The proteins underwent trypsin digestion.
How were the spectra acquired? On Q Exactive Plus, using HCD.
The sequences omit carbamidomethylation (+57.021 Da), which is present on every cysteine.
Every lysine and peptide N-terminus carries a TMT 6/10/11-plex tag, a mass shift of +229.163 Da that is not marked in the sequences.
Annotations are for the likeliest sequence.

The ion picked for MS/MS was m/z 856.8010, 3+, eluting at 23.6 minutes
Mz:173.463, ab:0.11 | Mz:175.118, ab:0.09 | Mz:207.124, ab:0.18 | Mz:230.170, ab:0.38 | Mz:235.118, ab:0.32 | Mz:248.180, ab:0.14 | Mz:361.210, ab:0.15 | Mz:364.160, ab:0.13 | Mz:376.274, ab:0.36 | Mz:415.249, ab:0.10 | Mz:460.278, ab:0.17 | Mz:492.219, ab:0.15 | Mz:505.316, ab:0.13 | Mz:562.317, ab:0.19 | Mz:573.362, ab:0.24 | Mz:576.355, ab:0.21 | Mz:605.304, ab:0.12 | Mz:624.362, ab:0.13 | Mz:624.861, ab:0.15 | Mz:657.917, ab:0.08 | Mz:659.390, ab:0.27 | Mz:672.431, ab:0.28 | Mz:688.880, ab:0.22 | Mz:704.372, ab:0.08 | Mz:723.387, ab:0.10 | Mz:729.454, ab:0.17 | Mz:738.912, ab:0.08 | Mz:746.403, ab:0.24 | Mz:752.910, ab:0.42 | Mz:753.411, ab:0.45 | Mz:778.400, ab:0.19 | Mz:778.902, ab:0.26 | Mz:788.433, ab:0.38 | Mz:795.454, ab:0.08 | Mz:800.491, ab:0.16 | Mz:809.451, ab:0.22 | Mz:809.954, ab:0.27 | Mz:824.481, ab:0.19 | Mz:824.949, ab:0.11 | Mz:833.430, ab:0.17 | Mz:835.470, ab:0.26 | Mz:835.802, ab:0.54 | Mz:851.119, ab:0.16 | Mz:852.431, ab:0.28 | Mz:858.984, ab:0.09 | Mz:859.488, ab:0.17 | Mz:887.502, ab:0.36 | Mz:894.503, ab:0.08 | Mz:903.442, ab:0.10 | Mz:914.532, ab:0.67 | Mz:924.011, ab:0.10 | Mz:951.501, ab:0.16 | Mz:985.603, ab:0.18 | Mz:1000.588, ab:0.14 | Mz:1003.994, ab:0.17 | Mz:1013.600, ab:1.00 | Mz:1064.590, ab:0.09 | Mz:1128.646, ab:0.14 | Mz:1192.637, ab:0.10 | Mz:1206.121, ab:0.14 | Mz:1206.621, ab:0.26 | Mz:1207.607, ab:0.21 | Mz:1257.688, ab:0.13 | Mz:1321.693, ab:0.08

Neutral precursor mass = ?
M = (m/z − 1.00728) × 3 = 2567.381 Da.

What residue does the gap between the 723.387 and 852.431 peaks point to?
The distance between the peaks is 129.044, which fits the residue mass of glutamate (E), 129.043.

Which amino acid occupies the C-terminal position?
K = lysine.

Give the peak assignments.
376.27	y1 +K
505.32	y2 +E
576.36	y3 +A
723.39	y4 +M[Oxidation]
852.43	y5 +E
951.50	y6 +V
1064.59	y7 +L
1192.64	y8 +Q
1321.69	y9 +E
778.40	y11++ +PH
361.21	b1 +M
460.28	b2 +V
573.36	b3 +L
672.43	b4 +V
729.45	b5 +G
800.49	b6 +A
914.53	b8 +GG
1013.60	b9 +V
624.36	b11++ +PH
688.88	b12++ +E
752.91	b13++ +Q
809.45	b14++ +L
858.98	b15++ +V
659.39	y4-CH4SO
788.43	y5-CH4SO
887.50	y6-CH4SO
1000.59	y7-CH4SO
1128.65	y8-CH4SO
1257.69	y9-CH4SO
746.40	y11-CH4SO++
985.60	a9
835.47	precursor-CH4SO+++
851.12	precursor-NH3+++
207.12	int(PH-CO)
235.12	int(PH)
364.16	int(PHE)
492.22	int(PHEQ)
605.30	int(PHEQL)
704.37	int(PHEQLV)
230.17	whole tag
624.86	b11++ 13C
753.41	b13++ 13C
778.90	y11++ 13C
809.95	b14++ 13C
835.80	precursor-CH4SO+++ 13C
859.49	b15++ 13C

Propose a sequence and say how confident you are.
MVLVGAGGVPHEQLVEM[Oxidation]AEK (confident)

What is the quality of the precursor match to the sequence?
Calculated m/z 856.8025 implies an error of -1.8 ppm.

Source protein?
mitochondrial processing peptidase (CTHT_0055060, G0SBW8, Chaetomium thermophilum), residues 260 to 279.

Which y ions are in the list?
y1, y2, y3, y4, y5, y6, y7, y8, y9 and y11.